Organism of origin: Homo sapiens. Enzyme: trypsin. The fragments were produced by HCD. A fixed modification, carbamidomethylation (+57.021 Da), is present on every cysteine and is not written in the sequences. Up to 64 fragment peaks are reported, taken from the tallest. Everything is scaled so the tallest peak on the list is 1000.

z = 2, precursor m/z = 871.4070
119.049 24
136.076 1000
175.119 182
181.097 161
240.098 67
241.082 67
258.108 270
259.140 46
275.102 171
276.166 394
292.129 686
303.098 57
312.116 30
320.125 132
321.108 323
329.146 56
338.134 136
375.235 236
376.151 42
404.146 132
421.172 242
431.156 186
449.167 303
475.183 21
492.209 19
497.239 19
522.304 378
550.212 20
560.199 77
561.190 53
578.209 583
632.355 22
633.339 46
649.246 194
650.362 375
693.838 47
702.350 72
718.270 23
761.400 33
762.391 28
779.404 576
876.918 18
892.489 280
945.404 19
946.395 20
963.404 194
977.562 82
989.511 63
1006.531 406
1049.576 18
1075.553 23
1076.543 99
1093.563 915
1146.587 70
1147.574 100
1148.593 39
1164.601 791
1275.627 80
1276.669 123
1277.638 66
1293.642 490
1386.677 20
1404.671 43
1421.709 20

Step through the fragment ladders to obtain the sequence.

Converting the precursor at m/z 871.4070 (2+) to neutral mass gives 1740.799 Da.

y ions read from the C-terminal end; the starting point is water plus a proton (19.018):
y1 175.119: +156.101 = R
y2 276.166: +101.047 = T
y3 375.235: +99.069 = V
y4 522.304: +147.069 = F
y5 650.362: +128.058 = Q
y6 779.404: +129.042 = E
y7 892.489: +113.085 = L/I
y8 1006.531: +114.042 = N
y9 1093.563: +87.032 = S
y10 1164.601: +71.038 = A
y11 1293.642: +129.041 = E
y12 1421.709: +128.067 = Q
Remainder from the last y ion to MH+: 320.10 = an unresolved gap

Start at 1.007 (a proton) and follow the b series from the N-terminus:
b? 321.108: +320.101 = an unresolved gap
b? 449.167: +128.059 = Q
b? 578.209: +129.042 = E
b? 649.246: +71.037 = A
b? 963.404: +314.158 = a gap that fits K + W (order open)

These singly charged ions give only part of the sequence: [gap 320.101]QEASNLEQFVTR. L stands for leucine or isoleucine, which have the same mass.

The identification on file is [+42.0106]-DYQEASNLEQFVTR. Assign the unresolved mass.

320.101: [+42.0106]-DY, 320.101 by calculation
Its calculated mass is 1740.795 Da, and the precursor gives 1740.799.

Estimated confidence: very strong, 99%
Fragment annotation: 136.08 (immonium Y); 1093.56 (y9); 1164.60 (y10); 292.13 (YQ internal); 578.21 (b4); 779.40 (y6); 1293.64 (y11); 1006.53 (y8); 276.17 (y2); 522.30 (y4); 650.36 (y5); 321.11 (b2); 449.17 (b3); 892.49 (y7); 258.11 (QE internal); 421.17 (a3); 375.24 (y3); 963.40 (b8); 649.25 (b5); 431.16 (b3-H2O); 175.12 (y1); 1147.57 (y10-NH3); 1076.54 (y9-NH3); 1275.63 (y11-H2O); 560.20 (b4-H2O); 702.35 (y12-H2O++); 1146.59 (y10-H2O); 240.10 (QE-H2O internal); 989.51 (y8-NH3); 303.10 (b2-H2O); 329.15 (QEA internal); 633.34 (y5-NH3); 259.14 (y2-NH3); 1404.67 (y12-NH3); 761.40 (y6-H2O); 1075.55 (y9-H2O); 718.27 (b6-H2O); 632.36 (y5-H2O); 1421.71 (y12); 550.21 (a4); 492.21 (YQEA internal)